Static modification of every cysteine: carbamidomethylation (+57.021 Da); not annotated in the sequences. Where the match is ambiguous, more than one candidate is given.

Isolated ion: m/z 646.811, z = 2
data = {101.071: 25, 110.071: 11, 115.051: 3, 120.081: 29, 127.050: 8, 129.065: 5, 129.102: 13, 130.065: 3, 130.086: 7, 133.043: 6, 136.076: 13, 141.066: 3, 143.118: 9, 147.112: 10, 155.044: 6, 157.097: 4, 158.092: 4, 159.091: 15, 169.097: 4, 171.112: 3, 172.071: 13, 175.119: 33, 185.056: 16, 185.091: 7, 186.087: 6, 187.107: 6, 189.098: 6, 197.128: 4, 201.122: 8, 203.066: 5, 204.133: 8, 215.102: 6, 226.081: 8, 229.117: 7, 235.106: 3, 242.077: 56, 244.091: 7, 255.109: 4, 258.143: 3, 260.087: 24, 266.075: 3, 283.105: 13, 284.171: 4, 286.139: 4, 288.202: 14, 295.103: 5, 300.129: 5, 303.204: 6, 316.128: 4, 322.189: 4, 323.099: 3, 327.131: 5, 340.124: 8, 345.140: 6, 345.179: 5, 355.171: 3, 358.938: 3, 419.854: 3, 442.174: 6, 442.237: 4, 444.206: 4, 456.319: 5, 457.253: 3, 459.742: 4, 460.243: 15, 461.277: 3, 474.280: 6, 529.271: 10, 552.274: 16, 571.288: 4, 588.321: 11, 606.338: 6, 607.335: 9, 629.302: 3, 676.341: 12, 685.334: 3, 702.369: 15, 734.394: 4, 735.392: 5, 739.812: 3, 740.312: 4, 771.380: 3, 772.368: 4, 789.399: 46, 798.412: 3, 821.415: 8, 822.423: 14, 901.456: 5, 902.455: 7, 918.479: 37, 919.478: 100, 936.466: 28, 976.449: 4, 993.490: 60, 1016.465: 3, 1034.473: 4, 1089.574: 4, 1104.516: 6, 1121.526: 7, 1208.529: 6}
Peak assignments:
- imm(Q), 101.071
- imm(F), 120.081
- b2-NH3, 155.044
- y1-NH3, 158.092
- imm(W), 159.091
- b2, 172.071
- y1, 175.119
- b3-NH3, 283.105
- y2, 288.202
- b3, 300.129
- b4-NH3, 340.124
- y3-NH3, 457.253
- y3, 474.280
- y9-H2O^2, 552.274
- y4, 588.321
- y5-NH3, 685.334
- y5, 702.369
- y6-H2O, 771.380
- y6-NH3, 772.368
- y6, 789.399
- y7, 936.466
- y8, 993.490
- y9-NH3, 1104.516
Best match: GNQGFSNNWLR [confident, 99%]
PTMs: none
Formula: C56H81N19O17
Calculated monoisotopic mass: 1291.6058 Da
Share of listed intensity explained: 36%
Cleavages seen: 9 of 10
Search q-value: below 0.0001
Source protein: Cartilage acidic protein 1 (Crtac1, Q8R555)
Position in protein: 438-448
Taxon: Mus musculus
Neutral mass: 1291.607 Da
Order taken from the database: G1-N2
Probably mixed in: VDIDQCSSDGWFSGTHK [z=3] - y1 147.112, b2 215.102, y2 284.171, y4 442.237, y5 529.271, y6 676.341, y11 1208.529

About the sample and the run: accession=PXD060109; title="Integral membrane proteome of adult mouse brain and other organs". Sample source (organism): Mus musculus. Sample details: genotype: wild type; material: forebrain; extract: integral membrane fraction (carbonate-extracted); time: adult. Enzymatic digestion was performed using trypsin.